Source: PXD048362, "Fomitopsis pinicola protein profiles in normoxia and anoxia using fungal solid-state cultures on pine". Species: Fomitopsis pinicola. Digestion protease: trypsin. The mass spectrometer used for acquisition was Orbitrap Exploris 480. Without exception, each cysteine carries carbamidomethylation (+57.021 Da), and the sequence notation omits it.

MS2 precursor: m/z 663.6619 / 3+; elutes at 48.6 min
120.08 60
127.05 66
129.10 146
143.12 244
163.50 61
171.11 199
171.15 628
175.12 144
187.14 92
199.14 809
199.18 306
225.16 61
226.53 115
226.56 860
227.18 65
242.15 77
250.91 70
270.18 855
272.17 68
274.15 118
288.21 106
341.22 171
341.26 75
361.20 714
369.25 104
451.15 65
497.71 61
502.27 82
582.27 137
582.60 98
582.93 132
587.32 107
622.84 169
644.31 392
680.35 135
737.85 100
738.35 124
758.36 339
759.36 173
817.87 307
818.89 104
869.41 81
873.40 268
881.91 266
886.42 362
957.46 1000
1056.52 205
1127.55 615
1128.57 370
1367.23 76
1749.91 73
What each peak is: y1 (175.12), y8++ (502.27), y10++ (587.32), y11++ (622.84), y12++ (680.35), y13++ (737.85), y14++ (817.87), y15++ (881.91), b2 (227.18), y15-NH3++ (873.40), a2 (199.18), y13++ 13C (738.35)
Ranked matches:
1. LLQCDDAGLTEEEALRR, probability 99%
Modifications: only the fixed ones | Chemical formula: C81H137N25O31S | Calculated monoisotopic mass: 1987.9633 Da | Intensity explained: 17% | Backbone bonds with an ion: 8 of 16 | Measured neutral mass: 1987.964 Da | Residues the ladder does not order: G8-L9, T10-R16
Further peaks fit a co-eluting peptide: VVAVAQNPADWR (2+), giving b2 (199.14), b3 (270.18), y2 (361.20), b4 (369.25), y6 (758.36), y7 (886.42), y8 (957.46)